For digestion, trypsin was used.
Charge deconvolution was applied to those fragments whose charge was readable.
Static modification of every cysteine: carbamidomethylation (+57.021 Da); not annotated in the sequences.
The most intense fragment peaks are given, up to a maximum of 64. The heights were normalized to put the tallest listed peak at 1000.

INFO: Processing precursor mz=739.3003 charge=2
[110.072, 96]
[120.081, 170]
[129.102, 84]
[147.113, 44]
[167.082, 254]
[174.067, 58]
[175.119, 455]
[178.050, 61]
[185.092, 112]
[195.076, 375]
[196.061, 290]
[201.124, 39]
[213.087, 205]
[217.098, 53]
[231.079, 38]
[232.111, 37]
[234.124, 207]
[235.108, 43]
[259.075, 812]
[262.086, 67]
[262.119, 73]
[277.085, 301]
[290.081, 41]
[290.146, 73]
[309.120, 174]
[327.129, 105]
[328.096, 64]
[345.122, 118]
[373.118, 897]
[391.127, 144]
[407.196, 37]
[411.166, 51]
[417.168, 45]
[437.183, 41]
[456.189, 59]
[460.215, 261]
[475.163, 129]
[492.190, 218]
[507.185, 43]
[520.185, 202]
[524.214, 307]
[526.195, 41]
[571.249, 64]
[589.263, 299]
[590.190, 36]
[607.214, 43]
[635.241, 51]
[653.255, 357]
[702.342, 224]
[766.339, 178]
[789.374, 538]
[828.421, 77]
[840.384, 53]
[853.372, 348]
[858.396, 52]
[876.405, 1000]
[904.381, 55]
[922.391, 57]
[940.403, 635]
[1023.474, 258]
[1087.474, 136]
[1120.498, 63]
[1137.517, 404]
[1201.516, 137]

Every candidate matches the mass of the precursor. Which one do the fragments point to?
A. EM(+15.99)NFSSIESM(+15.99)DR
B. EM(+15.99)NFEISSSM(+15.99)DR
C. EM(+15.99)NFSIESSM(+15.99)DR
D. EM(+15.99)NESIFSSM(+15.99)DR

Candidate A. Matches (b and y ions) = 12 for A, 9 for B, 10 for C and 9 for D.

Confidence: 99%
Ions assigned:
y8-64 876.41
b3-18 373.12
b2-18 259.08
y8 940.40
y7-64 789.37
y1 175.12
y10-64 1137.52
y5 653.26
y7 853.37
y4 524.21
b2 277.09
y4-64 460.22
y9-64 1023.47
y6-64 702.34
int. NF-28 234.12
b2-64 213.09
b4-18 520.19
y6 766.34
immonium F 120.08
b3 391.13
y10 1201.52
y9 1087.47
b3-64 327.13
int. NF 262.12
y2 290.15
int. M(+15.99)N 262.09
y8-18 922.39
int. FS-18 217.10
y5-18 635.24
b5-18 607.21
y4-17 507.19
int. FS 235.11
y3 437.18
int. SI 201.12